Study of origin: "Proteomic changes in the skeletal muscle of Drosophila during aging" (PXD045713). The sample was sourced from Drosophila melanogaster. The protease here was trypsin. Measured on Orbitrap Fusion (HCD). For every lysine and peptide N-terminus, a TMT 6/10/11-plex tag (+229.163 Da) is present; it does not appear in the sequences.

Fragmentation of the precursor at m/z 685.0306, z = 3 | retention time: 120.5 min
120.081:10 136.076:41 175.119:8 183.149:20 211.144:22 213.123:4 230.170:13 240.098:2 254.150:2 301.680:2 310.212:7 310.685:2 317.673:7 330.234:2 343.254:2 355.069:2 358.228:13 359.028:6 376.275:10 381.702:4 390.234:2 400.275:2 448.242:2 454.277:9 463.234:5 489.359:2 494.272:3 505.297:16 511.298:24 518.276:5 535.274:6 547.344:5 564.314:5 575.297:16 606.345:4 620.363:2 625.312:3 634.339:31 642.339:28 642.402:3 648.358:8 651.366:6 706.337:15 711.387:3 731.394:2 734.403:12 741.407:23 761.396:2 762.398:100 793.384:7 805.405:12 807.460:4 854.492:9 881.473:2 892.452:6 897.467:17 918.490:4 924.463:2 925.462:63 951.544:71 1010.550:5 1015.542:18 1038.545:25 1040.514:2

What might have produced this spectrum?
QFEQYLPLVMGPVM(+15.99)R
Reliability: secure

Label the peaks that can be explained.
mz,ion
120.081,imm F
136.076,imm Y
175.119,y1
183.149,int LP-CO
211.144,int LP
230.170,tag ion
254.150,int GPV
310.212,int PLV
330.234,a1
358.228,b1
454.277,y4-CH4SO
505.297,b2
511.298,y5-CH4SO
518.276,y4
575.297,y5
606.345,a3
634.339,b3
642.339,y6-CH4SO
706.337,y6
734.403,a4
741.407,y7-CH4SO
762.398,b4
805.405,y7
854.492,y8-CH4SO
897.467,a5
918.490,y8
925.462,b5
951.544,y9-CH4SO
1010.550,a6
1015.542,y9
1038.545,b6

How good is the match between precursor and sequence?
The calculated m/z is 685.0319, so the error is -1.9 ppm.

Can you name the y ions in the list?
y1, y4, y5, y6, y7, y8 and y9.